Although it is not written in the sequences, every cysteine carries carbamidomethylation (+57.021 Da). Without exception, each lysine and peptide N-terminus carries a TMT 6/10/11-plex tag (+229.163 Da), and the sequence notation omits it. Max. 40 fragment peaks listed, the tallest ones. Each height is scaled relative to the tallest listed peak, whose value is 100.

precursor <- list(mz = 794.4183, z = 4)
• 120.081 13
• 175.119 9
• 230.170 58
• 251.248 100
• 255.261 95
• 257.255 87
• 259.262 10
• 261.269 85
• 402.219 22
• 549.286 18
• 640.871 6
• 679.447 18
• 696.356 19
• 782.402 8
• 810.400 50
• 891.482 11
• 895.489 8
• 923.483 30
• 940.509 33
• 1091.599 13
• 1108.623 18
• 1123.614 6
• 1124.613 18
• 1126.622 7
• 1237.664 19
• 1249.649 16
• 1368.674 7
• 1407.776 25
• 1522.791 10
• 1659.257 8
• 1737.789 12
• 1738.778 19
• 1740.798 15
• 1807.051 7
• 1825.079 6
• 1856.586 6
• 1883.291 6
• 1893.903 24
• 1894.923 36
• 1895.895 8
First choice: GDFFNLKPCDDGLESLNDKFR 0.99
Mods: only the fixed ones
Elemental formula: C133[13C]12H223N32[15N]3O42S
Precursor mass error: +0.5 ppm
Share of listed intensity explained: 40%
Backbone bonds with an ion: 12 of 20
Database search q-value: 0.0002
Protein's organism: Mytilus galloprovincialis
Observed mass: 3173.644 Da
Labelled peaks: immonium F = 120.081; y1 = 175.119; tag ion = 230.170; b2 = 402.219; b3 = 549.286; b7^2+ = 640.871; y3 = 679.447; b4 = 696.356; a5 = 782.402; b5 = 810.400; y5-NH3 = 891.482; a6 = 895.489; b6 = 923.483; y7-NH3 = 1091.599; y7 = 1108.623; y8 = 1237.664; y10 = 1407.776; y11 = 1522.791; y14 = 1894.923

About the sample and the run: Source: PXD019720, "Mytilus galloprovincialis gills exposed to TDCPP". Origin (species): Mytilus galloprovincialis. Sample conditions: run type: fraction series; material: gills; mixed conditions: control, solvent control (acetone) and TDCPP 10 µg/L at 7 and 28 days; extract: high pH reversed-phase peptide fraction; fraction: fraction 6. Protease: trypsin. Recorded on LTQ Orbitrap Elite.